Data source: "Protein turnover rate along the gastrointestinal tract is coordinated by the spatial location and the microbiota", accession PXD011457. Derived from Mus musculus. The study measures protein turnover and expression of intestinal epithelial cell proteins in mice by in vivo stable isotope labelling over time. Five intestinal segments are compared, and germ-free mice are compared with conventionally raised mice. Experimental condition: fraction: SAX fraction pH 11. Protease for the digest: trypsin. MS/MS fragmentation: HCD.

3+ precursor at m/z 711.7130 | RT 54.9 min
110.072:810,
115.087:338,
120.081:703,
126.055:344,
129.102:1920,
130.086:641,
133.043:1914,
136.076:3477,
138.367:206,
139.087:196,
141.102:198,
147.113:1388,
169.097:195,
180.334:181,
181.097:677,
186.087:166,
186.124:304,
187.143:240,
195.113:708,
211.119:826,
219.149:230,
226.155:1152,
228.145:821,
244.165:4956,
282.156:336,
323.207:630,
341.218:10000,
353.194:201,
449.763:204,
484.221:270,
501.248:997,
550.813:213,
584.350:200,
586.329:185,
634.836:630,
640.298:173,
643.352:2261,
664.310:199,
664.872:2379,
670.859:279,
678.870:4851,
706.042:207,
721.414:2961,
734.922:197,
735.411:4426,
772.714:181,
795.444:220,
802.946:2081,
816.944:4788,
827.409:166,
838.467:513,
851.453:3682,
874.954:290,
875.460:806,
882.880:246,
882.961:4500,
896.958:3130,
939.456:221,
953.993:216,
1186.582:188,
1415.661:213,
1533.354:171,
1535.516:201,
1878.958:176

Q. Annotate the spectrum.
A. 147.11: y1 +K | 244.17: y2 +P | 341.22: y3 +P | 501.25: y4 +C(+57.02) | 664.31: y5 +Y | 228.15: b2 +AR | 584.35: b6 | 449.76: b9++ +SAR | 550.81: b11++ +TT | 586.33: b12++ +A | 643.35: b13++ +N | 678.87: b14++ +A | 735.41: b15++ +I | 816.94: b16++ +Y | 896.96: b17++ +C(+57.02) | 129.10: y1-H2O | 130.09: y1-NH3 | 226.16: y2-H2O | 323.21: y3-H2O | 484.22: y4-NH3 | 211.12: b2-NH3 | 282.16: b3-NH3 | 353.19: b4-NH3 | 634.84: b13-NH3++ | 706.04: p-NH3+++ | 186.09: int AN | 195.11: int PP | 133.04: immonium C(cam) | 136.08: immonium Y

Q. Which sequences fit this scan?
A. ARAALTSARTTANAIYC(+57.02)PPK
P(correct): 99%
Other candidates: -

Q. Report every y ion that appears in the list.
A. y1, y2, y3, y4 and y5.

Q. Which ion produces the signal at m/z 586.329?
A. m/z 586.329 is b12++: the first 12 residues (ARAALTSARTTA), charge 2+.